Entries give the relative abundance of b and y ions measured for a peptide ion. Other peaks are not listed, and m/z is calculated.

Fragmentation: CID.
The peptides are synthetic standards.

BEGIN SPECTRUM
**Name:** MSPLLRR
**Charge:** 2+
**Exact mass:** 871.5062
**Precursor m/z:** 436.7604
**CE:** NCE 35
# Mass, norm. int., annotation
327.7241, 999, y5++
698.4018, 288, b6
371.2401, 232, y6++
175.1190, 220, y1
654.4410, 105, y5
219.0798, 51, b2
444.3041, 45, y3
331.2201, 37, y2
557.3882, 32, y4
349.7045, 25, b6++
741.4730, 23, y6
429.2166, 19, b4
542.3007, 13, b5
279.1977, 8, y4++
END SPECTRUM

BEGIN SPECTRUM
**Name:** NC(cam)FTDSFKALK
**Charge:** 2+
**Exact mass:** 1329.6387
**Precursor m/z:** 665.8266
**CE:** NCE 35
# Mass, norm. int., annotation
638.2239, 999, b5
1056.5724, 779, y9
909.5040, 725, y8
608.8052, 480, y10++
592.7739, 474, b10++
1184.5405, 448, b10
693.4294, 385, y6
808.4564, 375, y7
1071.4564, 362, b9
422.1493, 348, b3
528.7899, 314, y9++
331.2340, 252, y3
260.1969, 227, y2
275.0808, 223, b2
536.2318, 220, b9++
606.3973, 212, y5
455.2556, 171, y8++
872.3243, 167, b7
523.1970, 124, b4
459.3289, 96, y4
725.2559, 62, b6
404.7318, 56, y7++
1000.4193, 51, b8
347.2183, 22, y6++
1216.6030, 7, y10
END SPECTRUM

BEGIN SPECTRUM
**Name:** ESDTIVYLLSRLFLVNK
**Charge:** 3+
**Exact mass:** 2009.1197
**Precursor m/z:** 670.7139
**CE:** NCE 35
# Mass, norm. int., annotation
732.9505, 999, y12++
733.4607, 999, y6
683.4163, 413, y11++
789.4925, 224, y13++
601.8846, 102, y10++
620.3766, 101, y5
545.3426, 77, y9++
897.5298, 50, y15++
473.3082, 44, y4
445.2845, 41, y7++
840.0164, 39, y14++
360.2242, 22, y3
546.2406, 14, b5
261.1557, 12, y2
639.3405, 6, b11++
645.3090, 5, b6
310.6920, 5, y5++
941.0458, 4, y16++
217.0819, 4, b2
875.4929, 4, b15++
367.2340, 3, y6++
769.4167, 3, b13++
825.9587, 3, b14++
695.8824, 3, b12++
1034.5404, 2, b9
433.1565, 2, b4
808.3723, 2, b7
332.1089, 1, b3
932.5144, 1, b16++
921.4564, 1, b8
1089.6779, 1, y9
976.5938, 1, y8
237.1577, 1, y4++
1277.6736, 1, b11
1390.7577, 1, b12
1121.5725, 1, b10
END SPECTRUM

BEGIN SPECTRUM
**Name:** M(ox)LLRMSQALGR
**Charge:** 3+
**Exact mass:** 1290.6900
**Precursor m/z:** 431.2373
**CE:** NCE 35
# Mass, norm. int., annotation
516.2925, 999, y9++
416.2616, 499, y4
459.7505, 276, y8++
374.2108, 258, b3
374.6959, 258, b6++
345.2245, 250, y3
261.1267, 250, b2
474.2437, 247, b8++
572.8346, 239, y10++
232.1404, 177, y2
544.3202, 162, y5
530.3119, 79, b4
438.7251, 66, b7++
331.1798, 65, b5++
208.6344, 59, y4++
265.6596, 57, b4++
631.3522, 46, y6
661.3524, 44, b5
316.1797, 42, y6++
175.1190, 35, y1
559.2964, 34, b10++
748.3844, 25, b6
173.1159, 24, y3++
947.4801, 23, b8
876.4430, 10, b7
762.3927, 10, y7
1031.5779, 7, y9
END SPECTRUM

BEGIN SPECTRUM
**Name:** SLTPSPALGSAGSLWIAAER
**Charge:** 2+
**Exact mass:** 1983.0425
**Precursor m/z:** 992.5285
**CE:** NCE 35
# Mass, norm. int., annotation
841.9467, 999, y17++
892.4705, 411, y18++
1217.6273, 306, y12
749.9042, 190, y15++
1498.8013, 159, y15
1002.5367, 119, y9
745.3992, 89, y6
1330.7114, 83, y13
1160.6058, 72, y11
1073.5739, 71, y10
446.2358, 59, y4
1682.8860, 54, y17
767.4298, 47, b8
559.3198, 45, y5
1538.8213, 45, b16
858.4832, 36, y7
945.5153, 35, y8
1425.7373, 28, b15
1239.6580, 25, b14
375.1987, 25, y3
1585.8333, 22, y16
982.5204, 21, b11
1809.9381, 18, b19
911.4833, 16, b10
1609.8584, 16, b17
824.4512, 16, b9
486.2558, 14, b5
793.4203, 14, y16++
1039.5419, 14, b12
1401.7485, 12, y14
1126.5739, 11, b13
654.3457, 11, b7
1680.8955, 10, b18
304.1616, 8, y2
302.1711, 6, b3
583.3086, 6, b6
1783.9337, 5, y18
665.8593, 5, y13++
609.3173, 2, y12++
580.8066, 1, y11++
399.2238, 1, b4
537.2905, 1, y10++
END SPECTRUM